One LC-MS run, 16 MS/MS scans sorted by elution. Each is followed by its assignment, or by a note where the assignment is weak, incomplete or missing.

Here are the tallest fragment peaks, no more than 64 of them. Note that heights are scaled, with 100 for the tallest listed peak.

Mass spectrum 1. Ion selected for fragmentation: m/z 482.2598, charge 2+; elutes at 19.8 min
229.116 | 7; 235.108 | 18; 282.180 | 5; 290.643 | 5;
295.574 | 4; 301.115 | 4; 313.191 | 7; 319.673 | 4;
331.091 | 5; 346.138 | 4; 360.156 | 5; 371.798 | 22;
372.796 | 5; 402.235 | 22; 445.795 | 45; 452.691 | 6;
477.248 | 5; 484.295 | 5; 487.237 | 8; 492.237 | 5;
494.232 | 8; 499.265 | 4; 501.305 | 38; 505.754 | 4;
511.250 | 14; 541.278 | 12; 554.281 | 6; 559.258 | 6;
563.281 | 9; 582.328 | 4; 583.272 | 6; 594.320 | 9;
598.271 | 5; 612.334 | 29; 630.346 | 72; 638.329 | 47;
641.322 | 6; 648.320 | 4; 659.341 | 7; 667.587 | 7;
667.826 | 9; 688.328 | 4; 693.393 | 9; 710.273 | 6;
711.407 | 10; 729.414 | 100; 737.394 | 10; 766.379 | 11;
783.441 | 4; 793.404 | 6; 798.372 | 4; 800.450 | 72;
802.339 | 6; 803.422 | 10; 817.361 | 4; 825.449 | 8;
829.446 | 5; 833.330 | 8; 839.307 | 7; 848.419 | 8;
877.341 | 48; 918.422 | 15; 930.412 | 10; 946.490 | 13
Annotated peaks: 402.24: y4, 501.31: y5, 630.35: y6, 729.41: y7, 800.45: y8, 235.11: b2, 313.19: y3-H2O, 612.33: y6-H2O, 711.41: y7-H2O
Call: YAVEVAT[Dehydrated]TK, probability 45% / YAVEVATT[Dehydrated]K, probability 45%

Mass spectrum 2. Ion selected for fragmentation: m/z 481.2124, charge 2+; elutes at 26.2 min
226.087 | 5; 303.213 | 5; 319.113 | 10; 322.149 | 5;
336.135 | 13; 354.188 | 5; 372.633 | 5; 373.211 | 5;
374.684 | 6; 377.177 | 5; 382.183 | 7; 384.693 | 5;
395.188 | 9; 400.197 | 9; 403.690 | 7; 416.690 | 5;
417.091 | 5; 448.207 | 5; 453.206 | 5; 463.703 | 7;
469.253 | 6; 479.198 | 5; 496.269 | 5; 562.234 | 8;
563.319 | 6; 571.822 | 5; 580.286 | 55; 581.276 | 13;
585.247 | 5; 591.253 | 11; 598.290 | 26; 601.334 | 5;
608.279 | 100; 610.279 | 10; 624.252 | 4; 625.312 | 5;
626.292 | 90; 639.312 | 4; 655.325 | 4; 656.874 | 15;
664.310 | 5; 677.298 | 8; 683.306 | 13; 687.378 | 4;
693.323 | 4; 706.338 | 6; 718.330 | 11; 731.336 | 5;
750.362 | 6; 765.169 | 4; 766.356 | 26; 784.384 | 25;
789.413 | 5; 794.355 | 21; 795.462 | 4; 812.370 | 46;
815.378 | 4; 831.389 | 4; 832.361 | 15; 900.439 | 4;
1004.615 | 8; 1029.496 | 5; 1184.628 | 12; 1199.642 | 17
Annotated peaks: 336.14: y2, 562.23: y4, 718.33: y5, 832.36: y6, 416.69: y6^2, 400.20: b3, 626.29: b5, 812.37: b6, 382.18: b3-H2O, 608.28: b5-H2O, 794.36: b6-H2O, 598.29: a5
Call: ENRPEWM, probability 98%

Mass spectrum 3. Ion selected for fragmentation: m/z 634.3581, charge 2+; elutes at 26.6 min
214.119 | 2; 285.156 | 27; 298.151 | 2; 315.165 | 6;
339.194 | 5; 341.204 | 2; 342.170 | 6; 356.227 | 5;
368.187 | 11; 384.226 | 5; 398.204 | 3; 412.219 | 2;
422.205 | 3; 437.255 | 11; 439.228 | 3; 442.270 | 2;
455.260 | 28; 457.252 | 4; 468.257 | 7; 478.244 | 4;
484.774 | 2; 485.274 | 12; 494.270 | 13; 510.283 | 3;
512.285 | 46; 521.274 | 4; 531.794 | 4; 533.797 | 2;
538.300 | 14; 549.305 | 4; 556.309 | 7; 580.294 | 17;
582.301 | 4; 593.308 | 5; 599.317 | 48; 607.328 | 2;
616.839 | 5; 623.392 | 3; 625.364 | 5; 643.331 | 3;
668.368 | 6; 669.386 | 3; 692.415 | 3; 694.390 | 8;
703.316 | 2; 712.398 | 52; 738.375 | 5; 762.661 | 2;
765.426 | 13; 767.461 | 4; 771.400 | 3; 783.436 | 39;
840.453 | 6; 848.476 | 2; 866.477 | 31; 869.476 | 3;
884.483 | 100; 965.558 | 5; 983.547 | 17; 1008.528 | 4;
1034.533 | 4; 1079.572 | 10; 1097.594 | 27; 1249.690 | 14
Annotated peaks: 455.26: y5, 512.29: y6, 599.32: y7, 712.40: y8, 783.44: y9, 884.48: y10, 983.55: y11, 1097.59: y12, 549.31: y12^2, 285.16: b3, 384.23: b4, 485.27: b5, 556.31: b6, 669.39: b7, 437.26: y5-H2O, 494.27: y6-H2O, 694.39: y8-H2O, 765.43: y9-H2O, 866.48: y10-H2O, 965.56: y11-H2O, 1079.57: y12-H2O, 538.30: b6-H2O, 356.23: a4, 214.12: internal-VN, 315.17: internal-NVT
Call: AVNVTAISGPAT[Dehydrated]GK, probability 85%

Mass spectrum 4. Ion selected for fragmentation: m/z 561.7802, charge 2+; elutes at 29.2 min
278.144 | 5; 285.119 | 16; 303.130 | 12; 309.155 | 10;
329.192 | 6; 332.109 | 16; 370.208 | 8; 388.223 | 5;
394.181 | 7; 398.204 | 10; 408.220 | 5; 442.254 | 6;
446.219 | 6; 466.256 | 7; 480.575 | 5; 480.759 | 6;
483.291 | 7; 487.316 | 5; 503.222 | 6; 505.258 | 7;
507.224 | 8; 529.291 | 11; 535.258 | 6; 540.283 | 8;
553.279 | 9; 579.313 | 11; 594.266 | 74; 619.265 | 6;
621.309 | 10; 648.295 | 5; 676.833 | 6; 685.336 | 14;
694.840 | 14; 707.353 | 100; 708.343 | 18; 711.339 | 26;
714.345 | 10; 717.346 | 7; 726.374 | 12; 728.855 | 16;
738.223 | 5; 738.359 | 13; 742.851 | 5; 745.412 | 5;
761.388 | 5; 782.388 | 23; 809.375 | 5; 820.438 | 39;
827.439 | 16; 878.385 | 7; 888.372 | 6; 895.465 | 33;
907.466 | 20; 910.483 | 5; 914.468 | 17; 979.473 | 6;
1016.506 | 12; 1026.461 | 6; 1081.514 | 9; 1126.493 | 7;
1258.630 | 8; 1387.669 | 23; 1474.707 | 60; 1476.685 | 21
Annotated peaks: 707.35: y7, 820.44: y8, 907.47: y9, 303.13: b4, 285.12: b4-H2O, 398.20: b5-H2O
Call: SGASIVGGMSQ[Deamidated]K, probability 35%

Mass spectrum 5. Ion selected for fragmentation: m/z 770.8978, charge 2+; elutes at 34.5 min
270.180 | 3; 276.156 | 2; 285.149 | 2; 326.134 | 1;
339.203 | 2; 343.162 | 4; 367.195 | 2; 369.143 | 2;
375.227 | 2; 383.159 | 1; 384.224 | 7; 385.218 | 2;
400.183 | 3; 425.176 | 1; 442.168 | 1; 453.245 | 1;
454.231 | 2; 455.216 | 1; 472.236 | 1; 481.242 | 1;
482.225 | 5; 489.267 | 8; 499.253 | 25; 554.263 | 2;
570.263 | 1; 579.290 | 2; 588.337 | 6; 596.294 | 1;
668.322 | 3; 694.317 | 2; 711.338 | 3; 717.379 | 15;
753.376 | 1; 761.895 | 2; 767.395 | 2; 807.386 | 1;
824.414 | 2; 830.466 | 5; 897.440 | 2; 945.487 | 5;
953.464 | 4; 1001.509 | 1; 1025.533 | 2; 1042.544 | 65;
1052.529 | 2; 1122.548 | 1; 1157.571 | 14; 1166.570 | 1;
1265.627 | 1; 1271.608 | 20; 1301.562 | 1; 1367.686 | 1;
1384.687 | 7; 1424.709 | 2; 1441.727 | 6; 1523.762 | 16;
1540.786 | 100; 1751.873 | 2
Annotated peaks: 276.16: y2, 375.23: y3, 489.27: y4, 588.34: y5, 717.38: y6, 830.47: y7, 945.49: y8, 1042.54: y9, 1157.57: y10, 579.29: y10^2, 1271.61: y11, 1384.69: y12, 1441.73: y13, 270.18: b3, 384.22: b4, 499.25: b5, 596.29: b6, 711.34: b7, 824.41: b8, 953.46: b9, 1052.53: b10, 1166.57: b11, 1265.63: b12, 472.24: y4-NH3, 1025.53: y9-NH3, 1367.69: y12-NH3, 1424.71: y13-NH3, 367.20: b4-NH3, 481.24: b5-H2O, 482.23: b5-NH3, 694.32: b7-NH3, 807.39: b8-NH3, 761.90: prec-H2O^2, 1540.79: prec, 343.16: internal-IND, 400.18: internal-GIND, 455.22: internal-PDIE, 668.32: internal-PDIEVN
Call: VGINDPDIEVNVEK, probability 99%

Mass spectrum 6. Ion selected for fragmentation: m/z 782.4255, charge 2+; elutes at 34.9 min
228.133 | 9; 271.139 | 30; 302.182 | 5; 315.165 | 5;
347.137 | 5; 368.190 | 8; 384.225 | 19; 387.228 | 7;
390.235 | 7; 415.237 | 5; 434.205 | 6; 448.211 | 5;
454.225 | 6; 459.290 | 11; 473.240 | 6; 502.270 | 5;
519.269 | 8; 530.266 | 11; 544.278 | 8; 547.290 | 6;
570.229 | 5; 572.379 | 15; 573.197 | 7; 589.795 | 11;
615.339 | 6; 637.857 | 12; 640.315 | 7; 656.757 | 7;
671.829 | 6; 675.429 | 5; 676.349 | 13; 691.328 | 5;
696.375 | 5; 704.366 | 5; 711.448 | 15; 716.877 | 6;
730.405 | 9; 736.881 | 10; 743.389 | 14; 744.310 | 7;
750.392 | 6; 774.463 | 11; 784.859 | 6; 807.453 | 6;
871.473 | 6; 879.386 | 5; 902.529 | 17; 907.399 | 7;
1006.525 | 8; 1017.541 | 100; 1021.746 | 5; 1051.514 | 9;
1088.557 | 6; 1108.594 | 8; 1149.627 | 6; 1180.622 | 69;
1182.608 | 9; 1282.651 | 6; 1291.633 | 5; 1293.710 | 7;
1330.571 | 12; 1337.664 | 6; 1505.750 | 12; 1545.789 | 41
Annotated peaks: 459.29: y4, 572.38: y5, 774.46: y7, 902.53: y8, 1017.54: y9, 1180.62: y10, 1293.71: y11, 704.37: y12^2, 271.14: b3, 384.23: b4, 547.29: b5, 530.27: b5-NH3, 228.13: internal-NI
Call: GVNIYN[Deamidated]QTTLALQK, probability 98%

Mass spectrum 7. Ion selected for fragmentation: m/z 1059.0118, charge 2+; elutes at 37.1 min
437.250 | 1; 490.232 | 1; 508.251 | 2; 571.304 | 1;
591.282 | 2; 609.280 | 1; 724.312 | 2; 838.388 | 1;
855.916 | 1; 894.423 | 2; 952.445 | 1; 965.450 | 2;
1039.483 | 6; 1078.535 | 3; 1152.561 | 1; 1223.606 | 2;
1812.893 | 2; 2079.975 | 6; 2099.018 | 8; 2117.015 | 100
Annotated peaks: 437.25: y3, 952.45: y9, 1039.48: y10, 1152.56: y11, 1223.61: y12, 855.92: y17^2, 609.28: b6, 724.31: b7, 894.42: b9, 965.45: b10, 1078.54: b11, 490.23: b5-H2O, 591.28: b6-H2O, 2117.02: prec
Call: TGFTTTN[Deamidated]GIALSGGSENAYVR, probability 90%

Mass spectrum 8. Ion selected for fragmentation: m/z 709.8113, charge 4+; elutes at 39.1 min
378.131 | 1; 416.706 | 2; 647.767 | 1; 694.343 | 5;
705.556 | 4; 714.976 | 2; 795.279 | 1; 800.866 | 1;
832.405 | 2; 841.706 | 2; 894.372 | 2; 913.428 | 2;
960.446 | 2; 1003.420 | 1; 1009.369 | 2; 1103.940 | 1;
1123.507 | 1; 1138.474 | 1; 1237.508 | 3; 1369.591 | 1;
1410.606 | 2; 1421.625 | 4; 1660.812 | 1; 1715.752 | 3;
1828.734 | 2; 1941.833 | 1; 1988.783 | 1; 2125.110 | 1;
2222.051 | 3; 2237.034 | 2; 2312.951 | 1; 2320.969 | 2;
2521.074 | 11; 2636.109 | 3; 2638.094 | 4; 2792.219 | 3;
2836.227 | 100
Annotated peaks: 694.34: y6, 960.45: y8, 1123.51: y9, 800.87: y14^2, 1715.75: y15, 2521.07: y23, 2636.11: y24, 795.28: b8, 1988.78: b19-NH3, 705.56: prec-NH3^4, 2836.23: prec
Call: VTDPGATDVNLDGFSSVYEHPEYSAK, carrying a calcium ion in place of two protons (+37.947 Da) at an undetermined site, probability 40%

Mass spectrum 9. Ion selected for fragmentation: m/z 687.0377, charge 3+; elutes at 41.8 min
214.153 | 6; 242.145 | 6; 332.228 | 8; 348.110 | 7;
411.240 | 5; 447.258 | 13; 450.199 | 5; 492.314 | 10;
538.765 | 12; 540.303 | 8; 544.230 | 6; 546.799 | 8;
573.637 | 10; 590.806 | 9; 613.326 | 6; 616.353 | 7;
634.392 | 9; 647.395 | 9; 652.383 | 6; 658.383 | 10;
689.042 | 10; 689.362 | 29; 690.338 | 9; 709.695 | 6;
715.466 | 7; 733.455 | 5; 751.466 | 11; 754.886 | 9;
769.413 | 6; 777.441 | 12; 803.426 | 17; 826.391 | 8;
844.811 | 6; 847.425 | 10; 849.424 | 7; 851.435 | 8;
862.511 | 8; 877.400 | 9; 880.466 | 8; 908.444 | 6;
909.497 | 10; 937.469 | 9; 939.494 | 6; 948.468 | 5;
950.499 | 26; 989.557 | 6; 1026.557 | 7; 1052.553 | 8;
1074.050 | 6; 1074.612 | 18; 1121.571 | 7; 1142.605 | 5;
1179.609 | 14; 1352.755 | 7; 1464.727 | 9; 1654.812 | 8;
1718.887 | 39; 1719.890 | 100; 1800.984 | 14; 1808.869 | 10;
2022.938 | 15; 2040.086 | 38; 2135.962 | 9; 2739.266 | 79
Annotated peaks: 332.23: y3, 447.26: y4, 690.34: y6, 803.43: y7, 950.50: y8, 1179.61: y10, 754.89: y13^2, 1718.89: y15, 573.64: y15^3, 909.50: y16^2, 751.47: b7, 851.44: y15-NH3^2, 634.39: b6-H2O, 733.46: b7-H2O, 862.51: b8-H2O, 1352.76: b12-NH3, 214.15: a2, 540.30: internal-PITVE
Call: QIVPITVEQTFINEN[Deamidated]GKK, probability 98%

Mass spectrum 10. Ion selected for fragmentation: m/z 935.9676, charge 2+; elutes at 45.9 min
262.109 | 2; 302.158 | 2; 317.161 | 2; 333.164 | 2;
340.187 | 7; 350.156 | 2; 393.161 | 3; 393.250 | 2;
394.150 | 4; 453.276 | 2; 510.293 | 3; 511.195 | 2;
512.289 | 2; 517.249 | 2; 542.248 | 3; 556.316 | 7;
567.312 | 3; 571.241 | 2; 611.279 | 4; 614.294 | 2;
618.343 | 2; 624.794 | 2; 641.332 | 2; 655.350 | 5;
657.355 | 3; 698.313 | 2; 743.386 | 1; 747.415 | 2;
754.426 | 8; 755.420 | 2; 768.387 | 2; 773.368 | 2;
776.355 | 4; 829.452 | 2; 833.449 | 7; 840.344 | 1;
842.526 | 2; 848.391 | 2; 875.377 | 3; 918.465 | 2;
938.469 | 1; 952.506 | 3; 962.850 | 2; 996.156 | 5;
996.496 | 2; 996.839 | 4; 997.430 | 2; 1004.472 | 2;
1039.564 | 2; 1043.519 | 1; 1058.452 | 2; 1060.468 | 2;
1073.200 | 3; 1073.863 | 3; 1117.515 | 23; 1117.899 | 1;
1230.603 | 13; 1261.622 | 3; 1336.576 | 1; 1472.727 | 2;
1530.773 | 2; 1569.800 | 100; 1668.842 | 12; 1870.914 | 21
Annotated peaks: 393.25: y3, 556.32: y4, 1117.52: y11, 1230.60: y12, 1472.73: y14, 1569.80: y15, 1668.84: y16, 302.16: b3, 512.29: b5, 641.33: b6, 754.43: b7, 340.19: internal-PIE, 510.29: internal-PIEIG, 567.31: internal-PIEIGG
Call: AMVPIEIGGSSGTDYFVK, probability 90%

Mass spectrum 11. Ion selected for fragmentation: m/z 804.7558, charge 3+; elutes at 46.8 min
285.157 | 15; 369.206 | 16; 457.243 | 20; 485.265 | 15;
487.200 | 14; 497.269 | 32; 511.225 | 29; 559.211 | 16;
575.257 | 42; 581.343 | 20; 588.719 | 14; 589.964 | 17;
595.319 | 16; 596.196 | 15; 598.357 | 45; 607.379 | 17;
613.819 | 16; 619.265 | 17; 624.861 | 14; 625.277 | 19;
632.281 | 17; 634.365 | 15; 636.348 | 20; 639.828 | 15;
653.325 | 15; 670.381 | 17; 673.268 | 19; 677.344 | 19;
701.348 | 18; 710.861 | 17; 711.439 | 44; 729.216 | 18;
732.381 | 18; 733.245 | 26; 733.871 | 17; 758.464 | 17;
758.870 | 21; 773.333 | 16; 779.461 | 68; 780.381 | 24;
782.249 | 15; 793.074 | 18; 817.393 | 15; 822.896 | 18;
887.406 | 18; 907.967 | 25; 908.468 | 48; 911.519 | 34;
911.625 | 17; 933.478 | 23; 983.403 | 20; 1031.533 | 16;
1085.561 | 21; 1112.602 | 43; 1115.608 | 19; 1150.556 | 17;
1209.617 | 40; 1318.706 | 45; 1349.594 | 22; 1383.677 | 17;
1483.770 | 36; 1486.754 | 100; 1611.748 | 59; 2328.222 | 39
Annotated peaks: 779.46: y7, 1112.60: y10, 822.90: y15^2, 907.97: y17^2, 485.27: b4, 598.36: b5, 711.44: b6, 701.35: b13^2, 817.39: b15^2, 497.27: y9-H2O^2, 677.34: y12-H2O^2, 1383.68: b13-H2O, 908.47: y17^2 M+1
Call: DKQLILGN[Deamidated]GTMQTTMGVTYLVK, probability 50% / DKQLILGNGTMQ[Deamidated]TTMGVTYLVK, probability 15%

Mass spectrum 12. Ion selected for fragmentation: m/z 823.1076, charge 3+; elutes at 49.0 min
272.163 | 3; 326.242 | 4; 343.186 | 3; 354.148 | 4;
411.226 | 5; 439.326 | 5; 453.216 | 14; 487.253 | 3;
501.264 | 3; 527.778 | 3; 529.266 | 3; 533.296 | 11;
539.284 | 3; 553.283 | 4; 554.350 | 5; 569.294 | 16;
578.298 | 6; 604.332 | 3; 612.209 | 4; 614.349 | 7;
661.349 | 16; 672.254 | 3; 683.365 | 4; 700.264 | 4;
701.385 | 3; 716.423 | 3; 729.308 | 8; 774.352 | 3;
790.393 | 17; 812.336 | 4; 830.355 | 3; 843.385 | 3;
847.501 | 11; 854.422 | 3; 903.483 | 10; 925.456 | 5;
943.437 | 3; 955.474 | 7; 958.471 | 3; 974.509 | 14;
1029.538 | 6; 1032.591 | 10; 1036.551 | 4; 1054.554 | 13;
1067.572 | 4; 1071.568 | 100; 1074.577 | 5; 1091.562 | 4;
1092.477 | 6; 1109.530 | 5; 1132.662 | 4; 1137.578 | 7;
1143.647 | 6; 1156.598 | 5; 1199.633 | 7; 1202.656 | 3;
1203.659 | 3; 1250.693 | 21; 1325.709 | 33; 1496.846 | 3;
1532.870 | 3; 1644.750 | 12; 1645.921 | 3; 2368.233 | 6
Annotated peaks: 533.30: y5, 604.33: y6, 661.35: y7, 790.39: y8, 903.48: y9, 974.51: y10, 1071.57: y11, 1199.63: y13, 2368.23: y24, 326.24: b3, 439.33: b4, 554.35: b5, 955.47: b9, 1054.55: b10, 1325.71: b13, 527.78: y11-NH3^2, 1036.55: b10-H2O, 1137.58: b11-H2O, 272.16: internal-TLG, 411.23: internal-PAIE, 539.28: internal-PAIEGA
Call: VLLLDDN[Deamidated]GNVTLGAPAIEGASVEAK, probability 85% / VLLLDDNGN[Deamidated]VTLGAPAIEGASVEAK, probability 10%

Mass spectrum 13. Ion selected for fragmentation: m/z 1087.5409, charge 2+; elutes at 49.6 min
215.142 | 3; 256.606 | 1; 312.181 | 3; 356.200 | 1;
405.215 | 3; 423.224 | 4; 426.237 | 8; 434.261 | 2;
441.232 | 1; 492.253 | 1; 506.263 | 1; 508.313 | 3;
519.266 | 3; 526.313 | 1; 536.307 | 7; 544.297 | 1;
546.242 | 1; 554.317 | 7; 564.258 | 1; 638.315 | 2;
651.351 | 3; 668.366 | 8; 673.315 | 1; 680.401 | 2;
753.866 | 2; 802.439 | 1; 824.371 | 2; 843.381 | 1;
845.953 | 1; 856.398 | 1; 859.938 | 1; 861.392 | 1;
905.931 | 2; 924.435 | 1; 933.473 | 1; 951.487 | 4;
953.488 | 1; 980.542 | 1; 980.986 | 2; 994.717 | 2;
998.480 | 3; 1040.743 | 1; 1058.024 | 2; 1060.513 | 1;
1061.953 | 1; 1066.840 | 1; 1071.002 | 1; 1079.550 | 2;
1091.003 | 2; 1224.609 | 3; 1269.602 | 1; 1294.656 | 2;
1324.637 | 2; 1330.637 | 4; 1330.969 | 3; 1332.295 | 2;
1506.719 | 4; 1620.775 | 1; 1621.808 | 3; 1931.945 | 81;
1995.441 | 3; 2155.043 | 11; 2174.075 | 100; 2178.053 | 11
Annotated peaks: 434.26: y4, 680.40: y6, 1294.66: y12, 1506.72: y14, 753.87: y14^2, 1620.78: y15, 1931.95: y18, 441.23: b4, 554.32: b5, 668.37: b6, 951.49: b9, 423.22: b4-H2O, 536.31: b5-H2O, 933.47: b9-H2O, 215.14: a2, 2174.08: prec, 426.24: internal-PTIN, 638.32: internal-PTINPD
Call: EIPTINPDAN[Deamidated]GNAWFVSSIK, probability 65% / EIPTINPDANGN[Deamidated]AWFVSSIK, probability 20%

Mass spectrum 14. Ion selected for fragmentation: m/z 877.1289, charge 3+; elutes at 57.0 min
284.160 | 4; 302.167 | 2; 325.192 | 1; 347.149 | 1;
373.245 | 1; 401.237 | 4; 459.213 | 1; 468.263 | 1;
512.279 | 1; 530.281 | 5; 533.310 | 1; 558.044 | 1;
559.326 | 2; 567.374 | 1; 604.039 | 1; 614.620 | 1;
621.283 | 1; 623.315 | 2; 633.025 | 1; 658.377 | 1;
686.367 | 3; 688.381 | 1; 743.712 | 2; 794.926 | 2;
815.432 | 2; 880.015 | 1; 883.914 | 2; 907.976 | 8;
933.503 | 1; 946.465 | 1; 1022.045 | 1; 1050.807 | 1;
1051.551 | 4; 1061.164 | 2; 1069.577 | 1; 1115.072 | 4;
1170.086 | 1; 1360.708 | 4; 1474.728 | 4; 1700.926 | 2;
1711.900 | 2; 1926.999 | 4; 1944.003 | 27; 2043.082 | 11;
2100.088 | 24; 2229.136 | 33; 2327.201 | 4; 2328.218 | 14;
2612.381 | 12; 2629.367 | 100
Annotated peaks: 621.28: y6, 1360.71: y12, 1474.73: y13, 1700.93: y15, 907.98: y16^2, 1944.00: y17, 2043.08: y18, 1022.05: y18^2, 2100.09: y19, 2229.14: y20, 1115.07: y20^2, 2328.22: y21, 302.17: b3, 401.24: b4, 530.28: b5, 686.37: b7, 1927.00: y17-NH3, 284.16: b3-H2O, 512.28: b5-H2O, 373.25: a4, 658.38: a7, 2629.37: prec
Call: TSLVEGVENILNLQAK[Carbamidomethyl]LESDASNK, probability 35%

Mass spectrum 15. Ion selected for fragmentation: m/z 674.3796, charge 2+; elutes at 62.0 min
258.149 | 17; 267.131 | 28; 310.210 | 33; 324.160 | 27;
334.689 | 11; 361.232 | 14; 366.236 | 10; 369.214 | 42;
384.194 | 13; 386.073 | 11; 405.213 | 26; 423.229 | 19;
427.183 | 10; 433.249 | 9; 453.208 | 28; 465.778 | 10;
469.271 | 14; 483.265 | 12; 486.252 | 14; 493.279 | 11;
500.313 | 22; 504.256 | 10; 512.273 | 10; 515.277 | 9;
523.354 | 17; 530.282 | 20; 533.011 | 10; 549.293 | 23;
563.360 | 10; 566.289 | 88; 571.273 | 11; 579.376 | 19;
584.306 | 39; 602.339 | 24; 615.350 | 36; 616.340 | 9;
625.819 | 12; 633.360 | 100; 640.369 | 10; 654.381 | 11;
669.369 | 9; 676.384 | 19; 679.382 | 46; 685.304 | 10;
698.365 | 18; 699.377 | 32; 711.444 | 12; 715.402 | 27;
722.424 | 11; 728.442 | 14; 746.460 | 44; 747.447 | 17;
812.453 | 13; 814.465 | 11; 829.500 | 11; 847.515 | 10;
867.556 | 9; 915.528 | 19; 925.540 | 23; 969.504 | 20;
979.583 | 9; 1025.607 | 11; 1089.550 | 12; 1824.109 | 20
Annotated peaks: 267.13: y2, 324.16: y3, 423.23: y4, 633.36: y6, 715.40: b7, 812.45: b8, 925.54: b9, 405.21: y4-H2O, 615.35: y6-H2O, 728.44: y7-H2O, 584.31: b6-H2O, 698.37: b7-NH3
Call: NTSLSVLPIVGTF, probability 90%

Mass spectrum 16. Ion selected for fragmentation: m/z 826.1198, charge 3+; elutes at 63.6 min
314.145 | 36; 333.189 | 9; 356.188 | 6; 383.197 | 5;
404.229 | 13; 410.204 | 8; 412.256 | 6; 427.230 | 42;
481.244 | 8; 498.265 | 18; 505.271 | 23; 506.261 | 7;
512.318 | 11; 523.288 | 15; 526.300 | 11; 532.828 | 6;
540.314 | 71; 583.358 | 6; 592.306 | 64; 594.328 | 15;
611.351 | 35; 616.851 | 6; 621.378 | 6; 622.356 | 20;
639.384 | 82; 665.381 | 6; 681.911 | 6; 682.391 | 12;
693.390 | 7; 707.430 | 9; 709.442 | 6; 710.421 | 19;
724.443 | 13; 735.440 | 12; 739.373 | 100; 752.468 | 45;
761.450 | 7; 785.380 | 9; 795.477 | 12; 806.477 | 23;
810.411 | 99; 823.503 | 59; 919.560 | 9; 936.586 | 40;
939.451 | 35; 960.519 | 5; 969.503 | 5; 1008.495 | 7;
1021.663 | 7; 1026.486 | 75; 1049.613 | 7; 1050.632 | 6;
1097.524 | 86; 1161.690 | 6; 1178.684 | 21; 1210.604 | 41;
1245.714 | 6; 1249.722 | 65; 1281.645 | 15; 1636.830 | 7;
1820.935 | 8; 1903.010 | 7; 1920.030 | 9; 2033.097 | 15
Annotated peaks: 333.19: y3, 404.23: y4, 505.27: y5, 314.15: b3, 427.23: b4, 540.31: b5, 639.38: b6, 752.47: b7, 823.50: b8, 936.59: b9, 1050.63: b10, 1178.68: b11, 1249.72: b12, 410.20: b4-NH3, 523.29: b5-NH3, 621.38: b6-H2O, 622.36: b6-NH3, 735.44: b7-NH3, 806.48: b8-NH3, 919.56: b9-NH3, 512.32: a5, 412.26: internal-LAIN
Call: NAQLLVLAINQALASEAFTTAGTR with an M+3 precursor, probability 99%

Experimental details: Organism: Flavobacterium johnsoniae. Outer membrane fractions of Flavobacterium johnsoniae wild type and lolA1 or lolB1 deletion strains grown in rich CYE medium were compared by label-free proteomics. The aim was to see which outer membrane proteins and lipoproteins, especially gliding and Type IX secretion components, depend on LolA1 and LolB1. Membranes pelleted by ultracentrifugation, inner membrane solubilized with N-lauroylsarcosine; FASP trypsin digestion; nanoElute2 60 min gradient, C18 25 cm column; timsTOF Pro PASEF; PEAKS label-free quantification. Digestion protease: trypsin. The instrument used was timsTOF Pro.